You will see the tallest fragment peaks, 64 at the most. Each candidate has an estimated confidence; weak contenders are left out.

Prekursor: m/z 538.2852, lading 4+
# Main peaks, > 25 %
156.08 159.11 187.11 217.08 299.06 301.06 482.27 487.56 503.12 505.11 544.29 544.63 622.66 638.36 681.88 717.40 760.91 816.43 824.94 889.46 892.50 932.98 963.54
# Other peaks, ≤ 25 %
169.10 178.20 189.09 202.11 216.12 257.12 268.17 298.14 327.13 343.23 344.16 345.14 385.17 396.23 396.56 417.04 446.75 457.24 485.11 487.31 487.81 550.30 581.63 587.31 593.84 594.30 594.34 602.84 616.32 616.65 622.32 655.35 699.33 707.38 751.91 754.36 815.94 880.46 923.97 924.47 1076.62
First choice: VSVSEQSASAQLAGKIHLSTH, very strong, 99%
Mods: none | Monoisotopic mass: 2149.1127 Da | Matched intensity: 72% | Bond coverage: 18 of 20 | Neutral mass: 2149.112 Da
Matched peaks: 156.08 = y1, 159.11 = a2, 169.10 = b2-H2O, 187.11 = b2, 189.09 = internal ST, 217.08 = internal SE, 257.12 = y2, 268.17 = b3-H2O, 327.13 = internal SEQ-H2O, 344.16 = y3, 345.14 = internal SEQ, 446.75 = y8^2, 457.24 = y4, 482.27 = y9^2, 550.30 = y16^3, 593.84 = y11-H2O^2, 594.30 = y5, 594.34 = y11-NH3^2, 602.84 = y11^2, 622.32 = y18^3, 622.66 = y18^3 M+1, 638.36 = y12^2, 655.35 = y19^3, 681.88 = y13^2, 699.33 = b7-H2O, 707.38 = y6, 717.40 = y14^2, 751.91 = y15-H2O^2, 760.91 = y15^2, 815.94 = y16-H2O^2, 816.43 = y16-NH3^2, 824.94 = y16^2, 880.46 = y17-H2O^2, 889.46 = y17^2, 892.50 = y8, 923.97 = y18-H2O^2, 924.47 = y18-NH3^2, 932.98 = y18^2, 963.54 = y9, 1076.62 = y10

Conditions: Organism(s): Physcomitrium patens. Sample conditions: material: gametophore; extract: endogenous peptides. These are peptides measured without any protease digest. The instrument was Q Exactive HF, and the fragmentation method was HCD.